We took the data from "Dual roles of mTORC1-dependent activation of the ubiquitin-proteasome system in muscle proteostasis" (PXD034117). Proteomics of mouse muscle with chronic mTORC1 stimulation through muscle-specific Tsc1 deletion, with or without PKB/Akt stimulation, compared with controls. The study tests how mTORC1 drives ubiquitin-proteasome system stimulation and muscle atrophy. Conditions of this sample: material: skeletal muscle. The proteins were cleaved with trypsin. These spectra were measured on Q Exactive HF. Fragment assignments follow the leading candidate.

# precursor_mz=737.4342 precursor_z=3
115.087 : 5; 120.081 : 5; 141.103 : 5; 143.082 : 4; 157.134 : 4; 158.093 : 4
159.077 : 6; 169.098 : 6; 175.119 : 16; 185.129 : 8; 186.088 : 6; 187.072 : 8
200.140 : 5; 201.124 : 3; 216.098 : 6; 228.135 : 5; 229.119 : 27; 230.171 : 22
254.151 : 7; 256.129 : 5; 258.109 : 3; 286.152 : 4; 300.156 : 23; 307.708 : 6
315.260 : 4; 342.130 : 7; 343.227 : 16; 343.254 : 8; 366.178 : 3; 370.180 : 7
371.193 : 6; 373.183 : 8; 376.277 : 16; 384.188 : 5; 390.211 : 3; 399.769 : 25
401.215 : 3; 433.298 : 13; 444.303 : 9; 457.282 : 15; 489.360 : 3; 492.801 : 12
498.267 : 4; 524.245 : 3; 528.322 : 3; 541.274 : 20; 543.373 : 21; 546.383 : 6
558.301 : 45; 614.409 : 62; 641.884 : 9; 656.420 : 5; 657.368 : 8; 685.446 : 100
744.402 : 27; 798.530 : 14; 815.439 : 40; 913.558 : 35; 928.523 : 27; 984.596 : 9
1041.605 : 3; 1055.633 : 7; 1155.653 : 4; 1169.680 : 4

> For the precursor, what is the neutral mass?
2209.281 Da, obtained as 3 × (m/z − 1.00728).

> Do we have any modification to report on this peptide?
Yes, record a TMT 6/10/11-plex tag on the N-terminus.

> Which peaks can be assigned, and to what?
175.12,y1 +R
390.21,y3 +SQ
558.30,y5 +PA
657.37,y6 +V
744.40,y7 +S
815.44,y8 +A
928.52,y9 +L
1041.61,y10 +L
1155.65,y11 +N
343.25,b1 +(+229.16)-I
444.30,b2 +T
543.37,b3 +V
614.41,b4 +A
685.45,b5 +A
798.53,b6 +L
913.56,b7 +D
984.60,b8 +A
1055.63,b9 +A
1169.68,b10 +N
158.09,y1-NH3
286.15,y2-NH3
373.18,y3-NH3
541.27,y5-NH3
315.26,a1
115.09,internal AA-CO
141.10,internal PA-CO
143.08,internal AA
157.13,internal AL-CO
159.08,internal AS
169.10,internal PA
185.13,internal AL
186.09,internal AN
187.07,internal DA
200.14,internal NL-CO
201.12,internal TV
216.10,internal SQ
228.14,internal NL
229.12,internal LD
256.13,internal PAS
258.11,internal DAA
300.16,internal ALD
371.19,internal AALD
384.19,internal PASQ
230.17,whole tag

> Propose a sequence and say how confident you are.
- (+229.16)-ITVAALDAANLLASVPASQR (0.99)

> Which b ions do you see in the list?
b1, b2, b3, b4, b5, b6, b7, b8, b9 and b10.

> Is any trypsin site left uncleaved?
Count: 0.

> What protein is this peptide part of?
Chondroitin sulfate proteoglycan 4 (Cspg4, Q8VHY0), residues 1728 to 1747.